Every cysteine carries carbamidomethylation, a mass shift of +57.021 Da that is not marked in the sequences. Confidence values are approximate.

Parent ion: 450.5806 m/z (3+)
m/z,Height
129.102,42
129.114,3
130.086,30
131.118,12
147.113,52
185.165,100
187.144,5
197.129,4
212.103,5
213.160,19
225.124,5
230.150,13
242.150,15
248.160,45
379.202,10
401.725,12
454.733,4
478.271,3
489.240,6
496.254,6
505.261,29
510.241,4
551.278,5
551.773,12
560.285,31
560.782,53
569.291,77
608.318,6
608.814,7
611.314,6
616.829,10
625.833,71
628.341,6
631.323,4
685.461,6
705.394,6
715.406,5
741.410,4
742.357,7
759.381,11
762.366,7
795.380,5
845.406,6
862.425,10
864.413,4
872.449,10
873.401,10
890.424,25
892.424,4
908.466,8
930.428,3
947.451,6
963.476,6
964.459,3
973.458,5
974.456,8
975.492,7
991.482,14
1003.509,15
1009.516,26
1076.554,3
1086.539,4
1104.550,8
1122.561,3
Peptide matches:
* VLQTLREMMTK (99%)
Mods: none
Explained intensity: 68%
Backbone bonds with an ion: 9 of 10
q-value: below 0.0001
Marked peaks: 129.102 y1-H2O | 129.114 imm. R | 130.086 y1-NH3 | 147.113 y1 | 185.165 a2 | 213.160 b2 | 230.150 y2-H2O | 242.150 internal LQ | 248.160 y2 | 379.202 y3 | 496.254 y8-H2O++ | 505.261 y8++ | 510.241 y4 | 560.285 y9-H2O++ | 560.782 y9-NH3++ | 569.291 y9++ | 616.829 y10-H2O++ | 625.833 y10++ | 795.380 y6 | 908.466 y7 | 1009.516 y8

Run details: Organisms in this study: Homo sapiens and Mus musculus. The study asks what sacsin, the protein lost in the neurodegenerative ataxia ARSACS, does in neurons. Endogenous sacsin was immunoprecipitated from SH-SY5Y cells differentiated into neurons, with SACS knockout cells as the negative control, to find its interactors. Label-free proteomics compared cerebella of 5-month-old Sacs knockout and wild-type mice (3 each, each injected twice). Conditions of this sample: strain: C57BL/6; material: cerebellum; genotype: Sacs knockout; extract: whole tissue lysate (8 M urea); method: Orbitrap Exploris 480. The protein sample was treated with trypsin for digestion. Ions fragmented via HCD.